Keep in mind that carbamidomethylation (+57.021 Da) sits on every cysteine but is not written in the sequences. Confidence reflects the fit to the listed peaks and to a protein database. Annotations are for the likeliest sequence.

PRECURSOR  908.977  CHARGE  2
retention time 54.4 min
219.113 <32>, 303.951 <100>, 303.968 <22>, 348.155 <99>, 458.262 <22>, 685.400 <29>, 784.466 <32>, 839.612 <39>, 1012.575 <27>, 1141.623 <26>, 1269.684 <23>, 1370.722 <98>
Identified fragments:
| m/z | ion |
|---|---|
| 458.262 | y(4) |
| 685.400 | y(6) +AR |
| 784.466 | y(7) +V |
| 1012.575 | y(9) +VE |
| 1141.623 | y(10) +E |
| 1269.684 | y(11) +Q |
| 1370.722 | y(12) +T |
| 219.113 | b(2) +FA |
| 348.155 | b(3) +E |
Candidates, best first:
1. FAEVTQEVEVARPVDK	0.99
Mods: none
Theoretical neutral mass: 1815.9367 Da
Intensity explained: 71%
Bond coverage: 9 of 15
From protein: Kinesin-like protein KIF23 (Kif23, E9Q5G3)
Residues: 429-444

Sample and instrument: In terms of species, the sample is from Mus musculus. The proteins had been digested by trypsin. The spectra were recorded on Q Exactive HF.